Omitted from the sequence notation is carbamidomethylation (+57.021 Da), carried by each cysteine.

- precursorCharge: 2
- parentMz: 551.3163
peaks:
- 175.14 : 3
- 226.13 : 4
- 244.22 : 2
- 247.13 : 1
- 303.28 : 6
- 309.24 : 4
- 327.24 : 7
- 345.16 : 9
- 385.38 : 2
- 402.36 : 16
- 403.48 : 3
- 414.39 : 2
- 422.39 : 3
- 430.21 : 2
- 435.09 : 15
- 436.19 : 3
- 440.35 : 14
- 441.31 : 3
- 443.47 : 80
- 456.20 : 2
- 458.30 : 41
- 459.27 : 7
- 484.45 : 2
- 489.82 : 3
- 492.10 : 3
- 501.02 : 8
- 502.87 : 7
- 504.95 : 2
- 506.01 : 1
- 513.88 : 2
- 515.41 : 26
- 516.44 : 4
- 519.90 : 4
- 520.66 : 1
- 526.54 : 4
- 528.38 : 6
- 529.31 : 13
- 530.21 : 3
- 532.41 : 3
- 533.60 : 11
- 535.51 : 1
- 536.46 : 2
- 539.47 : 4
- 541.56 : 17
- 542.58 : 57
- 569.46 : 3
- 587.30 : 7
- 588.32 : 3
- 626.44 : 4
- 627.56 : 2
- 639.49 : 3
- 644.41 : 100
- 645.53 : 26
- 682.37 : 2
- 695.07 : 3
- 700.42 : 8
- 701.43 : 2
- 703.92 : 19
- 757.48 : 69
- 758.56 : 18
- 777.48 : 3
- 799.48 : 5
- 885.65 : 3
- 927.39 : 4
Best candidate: TDKIEIVQR (confidence 0.99)
PTMs: none
Molecular formula: C47H84N14O16
Error: -0.8 ppm
Matched intensity: 74%
Cleavages seen: 7 of 8
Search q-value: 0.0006
Measured neutral mass: 1100.618 Da
Assignments:
y1 175.14
y2 303.28
b3-H2O 327.24
b3 345.16
y3 402.36
y3 iso1 403.48
b4-H2O 440.35
y7++ 443.47
b4 458.30
b4 iso1 459.27
y4 515.41
y4 iso1 516.44
precursor-H2O++ 542.58
b5 587.30
b5 iso1 588.32
y5-H2O 626.44
y5 644.41
y5 iso1 645.53
b6-H2O 682.37
b6 700.42
b6 iso1 701.43
y6 757.48
y6 iso1 758.56
b7 799.48
y7 885.65

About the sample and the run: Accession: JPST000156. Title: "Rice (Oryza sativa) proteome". Organism: Oryza sativa. Peptides were generated by digestion with trypsin. Instrument = LTQ Orbitrap. Expect fragment mass errors of up to 0.5 m/z.